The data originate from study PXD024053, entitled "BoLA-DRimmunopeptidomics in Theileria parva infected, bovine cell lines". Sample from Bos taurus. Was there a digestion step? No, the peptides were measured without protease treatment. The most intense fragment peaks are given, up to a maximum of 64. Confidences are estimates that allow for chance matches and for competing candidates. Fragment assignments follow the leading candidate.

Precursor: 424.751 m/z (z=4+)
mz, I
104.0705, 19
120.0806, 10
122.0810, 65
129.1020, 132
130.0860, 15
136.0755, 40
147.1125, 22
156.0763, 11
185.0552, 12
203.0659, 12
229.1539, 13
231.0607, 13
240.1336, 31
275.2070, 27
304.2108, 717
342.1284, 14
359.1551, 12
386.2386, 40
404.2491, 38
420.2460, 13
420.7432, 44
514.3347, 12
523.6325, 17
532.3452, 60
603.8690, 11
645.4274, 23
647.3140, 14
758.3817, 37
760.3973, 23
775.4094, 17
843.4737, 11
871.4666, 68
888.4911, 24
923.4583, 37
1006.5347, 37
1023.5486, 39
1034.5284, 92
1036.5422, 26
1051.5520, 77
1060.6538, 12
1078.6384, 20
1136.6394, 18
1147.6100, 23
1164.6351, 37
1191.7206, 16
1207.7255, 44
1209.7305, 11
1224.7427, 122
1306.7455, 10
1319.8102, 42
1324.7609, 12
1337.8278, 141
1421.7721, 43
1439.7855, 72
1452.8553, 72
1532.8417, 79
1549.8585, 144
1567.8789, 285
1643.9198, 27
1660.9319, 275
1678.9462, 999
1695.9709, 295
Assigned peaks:
imm. F	120.0806
y(1)-18	129.1020
y(1)-17	130.0860
imm. Y	136.0755
y(1)	147.1125
y(2)	275.2070
b(3)-17	342.1284
b(3)	359.1551
y(3)-18	386.2386
y(3)	404.2491
precursor-18^4	420.2460
y(4)-18	514.3347
y(4)	532.3452
y(9)-18^2	603.8690
y(5)	645.4274
b(6)-17	758.3817
b(6)	775.4094
b(7)-17	871.4666
b(7)	888.4911
b(8)-17	1034.5284
b(8)	1051.5520
y(8)-17	1060.6538
a(9)	1136.6394
b(9)-17	1147.6100
b(9)	1164.6351
y(9)-17	1207.7255
y(9)	1224.7427
y(10)-18	1319.8102
y(10)	1337.8278
b(11)	1421.7721
y(11)	1452.8553
b(12)-17	1532.8417
b(12)	1549.8585
y(12)	1567.8789
precursor	1695.9709
Possible peptides:
* KDDIFRIYIKEKK | high
Molecular formula: C79H130N20O21
Calculated mass: 1694.9719 Da
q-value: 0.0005
Observed mass: 1694.975 Da